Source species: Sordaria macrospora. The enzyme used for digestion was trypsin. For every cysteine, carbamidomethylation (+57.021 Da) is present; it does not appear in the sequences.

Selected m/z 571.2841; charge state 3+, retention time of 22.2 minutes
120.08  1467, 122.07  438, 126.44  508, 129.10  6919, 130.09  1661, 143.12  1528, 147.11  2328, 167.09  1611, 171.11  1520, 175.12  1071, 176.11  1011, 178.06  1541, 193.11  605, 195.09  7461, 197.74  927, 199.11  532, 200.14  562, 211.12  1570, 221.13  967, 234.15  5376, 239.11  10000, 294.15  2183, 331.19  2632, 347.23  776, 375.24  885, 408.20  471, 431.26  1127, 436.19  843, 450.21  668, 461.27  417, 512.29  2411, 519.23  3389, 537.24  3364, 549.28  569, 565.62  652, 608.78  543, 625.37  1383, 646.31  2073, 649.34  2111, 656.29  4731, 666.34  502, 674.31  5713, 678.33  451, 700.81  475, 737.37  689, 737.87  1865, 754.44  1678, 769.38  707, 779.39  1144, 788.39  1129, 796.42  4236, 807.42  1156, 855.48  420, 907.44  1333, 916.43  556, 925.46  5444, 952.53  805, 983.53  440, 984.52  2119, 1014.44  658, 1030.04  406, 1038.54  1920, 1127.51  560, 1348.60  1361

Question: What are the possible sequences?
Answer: HTPSNHLEFSTNISK, probability 98%

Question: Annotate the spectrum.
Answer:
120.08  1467 unassigned, 122.07  438 unassigned, 126.44  508 unassigned, 129.10  6919 y(1)-H2O, 130.09  1661 y(1)-NH3, 143.12  1528 unassigned, 147.11  2328 y(1), 167.09  1611 unassigned, 171.11  1520 internal TP-CO, 175.12  1071 unassigned, 176.11  1011 unassigned, 178.06  1541 unassigned, 193.11  605 unassigned, 195.09  7461 unassigned, 197.74  927 unassigned, 199.11  532 internal TP, 200.14  562 unassigned, 211.12  1570 a(2), 221.13  967 unassigned, 234.15  5376 y(2), 239.11  10000 b(2), 294.15  2183 unassigned, 331.19  2632 unassigned, 347.23  776 y(3), 375.24  885 unassigned, 408.20  471 unassigned, 431.26  1127 unassigned, 436.19  843 internal PSNH, 450.21  668 b(8)-NH3(2+), 461.27  417 y(4), 512.29  2411 unassigned, 519.23  3389 b(5)-H2O, 537.24  3364 b(5), 549.28  569 internal PSNHL, 565.62  652 unassigned, 608.78  543 unassigned, 625.37  1383 unassigned, 646.31  2073 a(6), 649.34  2111 unassigned, 656.29  4731 b(6)-H2O, 666.34  502 unassigned, 674.31  5713 b(6), 678.33  451 internal PSNHLE, 700.81  475 unassigned, 737.37  689 y(13)(2+), 737.87  1865 unassigned, 754.44  1678 unassigned, 769.38  707 b(7)-H2O, 779.39  1144 y(7)-NH3, 788.39  1129 unassigned, 796.42  4236 y(7), 807.42  1156 unassigned, 855.48  420 unassigned, 907.44  1333 unassigned, 916.43  556 b(8), 925.46  5444 y(8), 952.53  805 unassigned, 983.53  440 unassigned, 984.52  2119 unassigned, 1014.44  658 unassigned, 1030.04  406 unassigned, 1038.54  1920 y(9), 1127.51  560 unassigned, 1348.60  1361 b(12)-NH3